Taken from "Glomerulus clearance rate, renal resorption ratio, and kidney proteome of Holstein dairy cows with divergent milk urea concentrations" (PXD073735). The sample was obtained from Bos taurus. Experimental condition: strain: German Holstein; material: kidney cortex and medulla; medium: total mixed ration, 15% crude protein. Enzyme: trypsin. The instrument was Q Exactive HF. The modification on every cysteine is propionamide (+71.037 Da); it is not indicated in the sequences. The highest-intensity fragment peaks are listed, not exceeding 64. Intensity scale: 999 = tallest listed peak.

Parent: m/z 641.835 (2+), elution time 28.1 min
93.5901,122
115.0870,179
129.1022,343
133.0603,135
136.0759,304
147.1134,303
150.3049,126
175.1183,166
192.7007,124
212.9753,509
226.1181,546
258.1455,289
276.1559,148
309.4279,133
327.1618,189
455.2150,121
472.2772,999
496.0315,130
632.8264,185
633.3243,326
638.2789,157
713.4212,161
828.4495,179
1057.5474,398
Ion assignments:
147.1134,y1
276.1559,y2
472.2772,y4
713.4212,y7
828.4495,y8
1057.5474,y10
226.1181,b2
327.1618,b3
129.1022,y1-18
258.1455,y2-18
632.8264,p-18^2+
633.3243,p-17^2+
Best match: PQTQDAGIPVEK (0.99)
PTMs: none
Elemental formula: C55H91N15O20
Theoretical neutral mass: 1281.6565 Da
Matched intensity: 65%
Cleavages seen: 7 of 11
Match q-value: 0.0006
Source protein: NAD-dependent protein deacylase sirtuin-5, mitochondrial (SIRT5, Q3ZBQ0)
Residues whose order the peaks leave open: P1-Q2, A6-I8, P9-V10